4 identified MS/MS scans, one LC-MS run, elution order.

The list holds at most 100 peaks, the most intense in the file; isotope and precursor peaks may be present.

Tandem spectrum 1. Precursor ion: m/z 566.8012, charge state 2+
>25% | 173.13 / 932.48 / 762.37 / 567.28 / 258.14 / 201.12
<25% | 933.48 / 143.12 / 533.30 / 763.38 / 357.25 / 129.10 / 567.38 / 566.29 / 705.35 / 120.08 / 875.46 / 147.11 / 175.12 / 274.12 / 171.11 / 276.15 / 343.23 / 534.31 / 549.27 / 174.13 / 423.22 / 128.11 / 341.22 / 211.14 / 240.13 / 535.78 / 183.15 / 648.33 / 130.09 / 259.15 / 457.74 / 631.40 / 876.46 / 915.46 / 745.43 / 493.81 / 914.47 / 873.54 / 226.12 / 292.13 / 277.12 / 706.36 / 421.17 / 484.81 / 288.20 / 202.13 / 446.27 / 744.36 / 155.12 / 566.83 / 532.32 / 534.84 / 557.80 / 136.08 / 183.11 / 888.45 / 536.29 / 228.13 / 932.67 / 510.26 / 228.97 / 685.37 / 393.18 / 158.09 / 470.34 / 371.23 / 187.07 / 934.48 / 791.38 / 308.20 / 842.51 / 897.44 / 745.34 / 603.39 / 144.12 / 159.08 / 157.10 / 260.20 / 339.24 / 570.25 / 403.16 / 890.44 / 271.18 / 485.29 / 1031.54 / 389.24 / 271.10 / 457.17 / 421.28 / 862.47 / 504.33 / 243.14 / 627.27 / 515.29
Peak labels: 175.12 y1 +R; 288.20 y2 +I; 446.27 y4 +GT; 533.30 y5 +S; 648.33 y6 +D; 705.35 y7 +G; 762.37 y8 +G; 875.46 y9 +I; 932.48 y10 +G; 201.12 b2 +TV; 258.14 b3 +G; 744.36 b9; 158.09 y1-NH3; 271.18 y2-NH3; 515.29 y5-H2O; 914.47 y10-H2O; 915.46 y10-NH3; 457.74 y10-H2O^2; 183.11 b2-H2O; 240.13 b3-H2O; 173.13 a2; 557.80 precursor-H2O^2; 129.10 int. VG-CO; 143.12 int. GI-CO; 157.10 int. VG; 159.08 int. GT; 171.11 int. GI; 228.13 int. GIG; 144.12 int. GI-CO 13C; 174.13 a2 13C; 202.13 b2 13C; 259.15 b3 13C; 706.36 y7 13C; 763.38 y8 13C; 876.46 y9 13C; 933.48 y10 13C; 934.48 y10 13C2
Possible peptides:
* TVGIGGDSGTIR (confident, 99%)

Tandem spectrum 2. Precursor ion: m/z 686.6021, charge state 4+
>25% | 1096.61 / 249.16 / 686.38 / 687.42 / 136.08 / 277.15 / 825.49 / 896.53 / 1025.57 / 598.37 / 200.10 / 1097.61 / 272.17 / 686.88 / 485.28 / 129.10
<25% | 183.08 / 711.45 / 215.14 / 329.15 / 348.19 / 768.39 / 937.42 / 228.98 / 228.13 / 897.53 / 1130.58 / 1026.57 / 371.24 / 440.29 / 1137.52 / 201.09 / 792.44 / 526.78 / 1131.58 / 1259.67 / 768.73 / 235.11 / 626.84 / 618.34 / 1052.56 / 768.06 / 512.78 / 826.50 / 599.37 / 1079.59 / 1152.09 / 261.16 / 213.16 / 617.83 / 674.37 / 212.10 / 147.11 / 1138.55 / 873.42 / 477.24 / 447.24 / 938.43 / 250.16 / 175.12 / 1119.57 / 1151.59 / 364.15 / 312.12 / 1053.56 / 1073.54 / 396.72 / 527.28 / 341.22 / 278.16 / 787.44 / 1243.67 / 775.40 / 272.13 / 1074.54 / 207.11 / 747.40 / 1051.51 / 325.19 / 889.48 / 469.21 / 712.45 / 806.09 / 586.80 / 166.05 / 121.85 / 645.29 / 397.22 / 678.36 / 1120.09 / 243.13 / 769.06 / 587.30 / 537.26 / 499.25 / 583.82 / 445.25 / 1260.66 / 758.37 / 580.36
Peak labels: 147.11 y1 +K; 937.42 y8; 469.21 y8^2; 1137.52 y10 +SI; 1151.59 y20^2; 768.06 y20^3; 200.10 b2 +AQ; 329.15 b3 +E; 747.40 b13^2; 129.10 y1-H2O; 873.42 y8-CH4SO; 1073.54 y10-CH4SO; 183.08 b2-NH3; 312.12 b3-NH3; 136.08 imm Y; 768.39 y20^3 13C; 768.73 y20^3 13C2; 769.06 y20^3 13C3; 1074.54 y10-CH4SO 13C; 1152.09 y20^2 13C
Possible peptides:
* AQELPNIVRPDPYISISASHFNM[Oxidation]K (probable, 90%)

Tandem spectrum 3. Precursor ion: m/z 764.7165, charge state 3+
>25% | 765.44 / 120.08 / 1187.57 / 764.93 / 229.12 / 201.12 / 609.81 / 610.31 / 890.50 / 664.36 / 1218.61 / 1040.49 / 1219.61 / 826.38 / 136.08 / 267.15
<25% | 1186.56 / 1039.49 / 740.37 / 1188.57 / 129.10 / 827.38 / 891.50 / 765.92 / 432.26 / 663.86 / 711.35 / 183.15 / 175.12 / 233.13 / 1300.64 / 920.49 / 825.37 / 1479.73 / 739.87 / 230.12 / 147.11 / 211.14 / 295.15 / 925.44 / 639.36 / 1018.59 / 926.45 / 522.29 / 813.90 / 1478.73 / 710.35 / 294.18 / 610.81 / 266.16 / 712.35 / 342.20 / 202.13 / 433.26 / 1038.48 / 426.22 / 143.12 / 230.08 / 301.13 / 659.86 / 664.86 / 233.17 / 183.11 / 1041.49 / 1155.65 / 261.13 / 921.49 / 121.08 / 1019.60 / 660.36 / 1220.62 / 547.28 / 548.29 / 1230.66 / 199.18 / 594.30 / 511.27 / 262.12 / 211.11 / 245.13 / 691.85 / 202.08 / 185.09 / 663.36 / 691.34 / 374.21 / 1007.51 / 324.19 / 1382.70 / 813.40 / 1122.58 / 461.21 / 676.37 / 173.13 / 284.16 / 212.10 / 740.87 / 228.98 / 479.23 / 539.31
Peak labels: 175.12 y1 +R; 426.22 y4 +GHG; 539.31 y5 +L; 676.37 y6 +H; 920.49 y8 +PF; 1007.51 y9 +S; 1218.61 y11 +PN; 609.81 y11^2; 691.34 y12^2 +Y; 1478.73 y13 +P; 739.87 y13^2; 813.40 y14^2 +F; 295.15 b2 +FF; 479.23 b4-H2O; 925.44 b16-NH3^2; 267.15 a2; 120.08 imm F; 136.08 imm Y; 121.08 imm F 13C; 610.31 y11^2 13C; 610.81 y11^2 13C2; 691.85 y12^2 13C; 740.37 y13^2 13C; 740.87 y13^2 13C2; 813.90 y14^2 13C; 921.49 y8 13C; 1219.61 y11 13C; 1220.62 y11 13C2; 1479.73 y13 13C
Possible peptides:
* FFTTVAFPYPNSPFHLGHGR (confident, 99%)

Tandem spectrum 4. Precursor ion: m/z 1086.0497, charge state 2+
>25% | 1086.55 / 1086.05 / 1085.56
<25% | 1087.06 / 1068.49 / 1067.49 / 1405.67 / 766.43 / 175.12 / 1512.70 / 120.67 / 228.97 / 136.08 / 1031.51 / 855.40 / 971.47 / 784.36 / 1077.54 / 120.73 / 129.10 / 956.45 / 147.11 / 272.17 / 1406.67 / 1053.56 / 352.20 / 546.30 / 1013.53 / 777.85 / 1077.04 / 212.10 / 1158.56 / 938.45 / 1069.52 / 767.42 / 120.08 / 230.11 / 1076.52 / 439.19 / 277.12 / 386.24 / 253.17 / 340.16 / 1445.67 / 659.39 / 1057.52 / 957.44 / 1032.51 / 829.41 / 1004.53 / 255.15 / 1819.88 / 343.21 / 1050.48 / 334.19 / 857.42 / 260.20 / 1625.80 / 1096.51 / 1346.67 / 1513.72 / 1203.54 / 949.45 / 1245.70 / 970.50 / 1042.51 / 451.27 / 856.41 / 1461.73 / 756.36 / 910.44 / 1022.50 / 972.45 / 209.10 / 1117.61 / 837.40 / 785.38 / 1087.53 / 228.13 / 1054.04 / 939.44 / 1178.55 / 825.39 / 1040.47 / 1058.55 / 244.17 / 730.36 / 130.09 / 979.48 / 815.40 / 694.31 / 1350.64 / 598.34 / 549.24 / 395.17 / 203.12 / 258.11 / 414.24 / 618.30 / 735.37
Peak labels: 175.12 y1 +R; 272.17 y2 +P; 343.21 y3 +A; 766.43 y6 +FYI; 1158.56 y10; 1512.70 y13 +PQE; 1625.80 y14 +L; 546.30 b4; 659.39 b5 +L; 1013.53 b8 +PQE; 1405.67 b12; 255.15 y2-NH3; 253.17 b2-NH3; 1053.56 b9-NH3; 1077.04 precursor-H2O^2; 1077.54 precursor-NH3^2; 1086.05 precursor^2; 120.08 imm F; 136.08 imm Y; 1086.55 precursor^2 13C; 1087.06 precursor^2 13C2; 1406.67 b12 13C
Possible peptides:
* LRFELPQEGYGDFYIAPR (probable, 90%)

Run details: Experimental condition: organism: Metallosphaera javensis and Candidatus Micrarchaeota ARM-1; material: whole cells; treatment: co-culture with symbiont ARM-1. Proteins were subjected to digestion with trypsin. Tandem mass spectra were obtained on Orbitrap Exploris 480 by means of HCD fragmentation.